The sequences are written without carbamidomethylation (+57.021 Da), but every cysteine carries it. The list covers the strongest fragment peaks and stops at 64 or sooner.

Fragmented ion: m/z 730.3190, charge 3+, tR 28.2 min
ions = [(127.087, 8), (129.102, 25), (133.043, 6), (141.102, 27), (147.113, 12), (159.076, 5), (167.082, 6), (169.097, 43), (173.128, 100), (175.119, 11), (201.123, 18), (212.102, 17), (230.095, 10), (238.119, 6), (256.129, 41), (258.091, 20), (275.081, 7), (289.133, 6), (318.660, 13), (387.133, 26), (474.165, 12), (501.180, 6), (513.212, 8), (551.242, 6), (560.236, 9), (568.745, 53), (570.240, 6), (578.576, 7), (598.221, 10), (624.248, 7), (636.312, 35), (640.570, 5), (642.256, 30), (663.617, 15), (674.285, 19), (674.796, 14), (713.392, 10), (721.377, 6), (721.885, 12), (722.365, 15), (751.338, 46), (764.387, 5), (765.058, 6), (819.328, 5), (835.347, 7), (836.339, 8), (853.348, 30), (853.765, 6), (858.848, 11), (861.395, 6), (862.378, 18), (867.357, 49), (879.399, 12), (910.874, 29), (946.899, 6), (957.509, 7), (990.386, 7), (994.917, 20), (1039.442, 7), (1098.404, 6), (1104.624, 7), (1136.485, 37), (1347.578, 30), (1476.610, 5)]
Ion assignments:
ion	m/z
y1 +K	147.113
y6	636.312
y6(2+)	318.660
y7 +N[Deamidated]	751.338
y8 +Q	879.399
y10 +PC	1136.485
y10(2+)	568.745
y12 +PN	1347.578
y13 +E	1476.610
y15(2+) +PC	867.357
y16(2+) +S	910.874
y18(2+) +PA	994.917
y18(3+)	663.617
b2 +SL	201.123
y1-H2O	129.102
y8-H2O	861.395
y8-NH3	862.378
y10-NH3(2+)	560.236
y15-NH3(2+)	858.848
a2	173.128
PA-CO internal	141.102
AS internal	159.076
PA internal	169.097
PN internal	212.102
PC-CO internal	230.095
PAS-H2O internal	238.119
PAS internal	256.129
PC internal	258.091
CK internal	289.133
PCE internal	387.133
SPCE internal	474.165
PASPC internal	513.212
PASPCE internal	642.256
immonium C(cam)	133.043
Assignment: SLPASPCEPNPCQN[Deamidated]GGSCKK 0.99
Modified residues: deamidation on N14 | Protein: trypsin (HABP2-PROV, E6ZHB9) | Position in protein: 58-77 | Stretches of unproven order: S1-L2, P3-A4, P6-C7, P9-N10, P11-C12, G15-K19

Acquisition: Source species: Dicentrarchus labrax. Recorded for this sample: material: blood serum. Proteins were cut into peptides with trypsin. What were the spectra measured on? Orbitrap Exploris 480.